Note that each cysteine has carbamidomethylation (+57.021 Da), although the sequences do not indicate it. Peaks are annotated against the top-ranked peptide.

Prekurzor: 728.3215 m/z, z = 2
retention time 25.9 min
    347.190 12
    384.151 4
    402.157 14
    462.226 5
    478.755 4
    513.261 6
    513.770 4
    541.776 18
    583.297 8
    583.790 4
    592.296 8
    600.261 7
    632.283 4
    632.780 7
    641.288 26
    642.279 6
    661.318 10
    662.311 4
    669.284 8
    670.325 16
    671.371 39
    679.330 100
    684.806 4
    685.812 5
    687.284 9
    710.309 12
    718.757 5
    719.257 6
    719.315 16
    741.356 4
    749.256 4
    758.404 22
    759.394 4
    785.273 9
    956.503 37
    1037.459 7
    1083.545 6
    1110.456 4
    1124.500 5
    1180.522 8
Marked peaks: {"347.190": "y(3) +AEK", "671.371": "y(6) +PLN", "758.404": "y(7) +S", "956.503": "y(9) +PT", "478.755": "y(9)²⁺", "1180.522": "y(11) +GS[Phospho]", "641.288": "y(12)²⁺ +T", "684.806": "y(13)²⁺ +S", "785.273": "b(8)", "513.261": "y(10)-H3PO4²⁺", "541.776": "y(11)-H3PO4²⁺", "592.296": "y(12)-H3PO4²⁺", "632.283": "y(12)-H2O²⁺", "632.780": "y(12)-NH3²⁺", "402.157": "b(5)-H3PO4", "600.261": "b(7)-H3PO4", "679.330": "precursor-H3PO4²⁺", "719.315": "precursor-H2O²⁺"}
Best match: SSTGS[Phospho]PTSPLNAEK, 0.99
Modifications: phosphorylation on S5
Molecular formula: C56H95N16O27P
Monoisotopic mass: 1454.6290 Da
Matched intensity: 71%
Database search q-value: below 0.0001
Protein: Myosin light chain kinase, smooth muscle (MYLK, Q15746)
Location: 1772-1785
Protein's organism: Homo sapiens
Order not fixed by the main ion series: G4-S5, P6-T7, P9-N11, A12-K14

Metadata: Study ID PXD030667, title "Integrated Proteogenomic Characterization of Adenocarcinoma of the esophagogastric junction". The sample originates from Homo sapiens. Protease for the digest: trypsin. Instrument of acquisition: autoflex.